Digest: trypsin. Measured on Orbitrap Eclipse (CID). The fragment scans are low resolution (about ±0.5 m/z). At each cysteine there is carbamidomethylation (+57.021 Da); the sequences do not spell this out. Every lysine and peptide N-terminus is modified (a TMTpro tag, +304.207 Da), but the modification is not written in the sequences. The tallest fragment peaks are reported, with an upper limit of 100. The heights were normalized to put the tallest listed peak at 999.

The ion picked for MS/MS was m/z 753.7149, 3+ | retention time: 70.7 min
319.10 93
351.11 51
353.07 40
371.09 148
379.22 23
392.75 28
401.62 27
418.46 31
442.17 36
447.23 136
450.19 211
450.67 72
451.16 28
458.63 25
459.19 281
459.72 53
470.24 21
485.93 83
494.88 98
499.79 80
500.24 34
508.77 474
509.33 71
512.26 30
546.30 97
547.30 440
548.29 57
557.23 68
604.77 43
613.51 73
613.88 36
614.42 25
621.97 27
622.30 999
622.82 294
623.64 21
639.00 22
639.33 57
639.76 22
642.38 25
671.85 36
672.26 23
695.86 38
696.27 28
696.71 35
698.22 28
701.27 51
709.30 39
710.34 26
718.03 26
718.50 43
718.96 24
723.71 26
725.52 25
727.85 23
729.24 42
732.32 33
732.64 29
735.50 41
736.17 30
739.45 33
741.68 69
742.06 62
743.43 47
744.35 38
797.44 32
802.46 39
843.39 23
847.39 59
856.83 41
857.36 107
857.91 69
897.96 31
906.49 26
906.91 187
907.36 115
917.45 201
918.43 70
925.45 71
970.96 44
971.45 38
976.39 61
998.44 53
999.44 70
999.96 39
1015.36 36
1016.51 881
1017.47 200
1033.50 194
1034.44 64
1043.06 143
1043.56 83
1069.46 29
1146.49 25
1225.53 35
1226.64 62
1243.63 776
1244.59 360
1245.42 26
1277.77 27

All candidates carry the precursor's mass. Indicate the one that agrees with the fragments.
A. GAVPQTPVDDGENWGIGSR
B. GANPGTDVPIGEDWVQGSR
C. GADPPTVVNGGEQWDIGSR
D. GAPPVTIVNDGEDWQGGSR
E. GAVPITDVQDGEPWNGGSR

Choice B (GANPGTDVPIGEDWVQGSR). A count of matched b and y ions gives 4 for A, 19 for B, 7 for C, 1 for D and 4 for E.

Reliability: very strong
Annotation: {"319.10": "y3+", "447.23": "y4+", "546.30": "y5+", "732.32": "y6+", "847.39": "y7+", "976.39": "y8+", "1033.50": "y9+", "1146.49": "y10+", "1243.63": "y11+", "622.30": "y11++", "671.85": "y12++", "547.30": "b3+", "802.46": "b6+", "917.45": "b7+", "459.19": "b7++", "1016.51": "b8+", "1226.64": "b10+", "906.91": "b15++", "1043.06": "b18++", "857.36": "b14++ or y16++", "918.43": "b7+ isotope", "1017.47": "b8+ isotope", "1034.44": "y9+ isotope", "1244.59": "y11+ isotope"}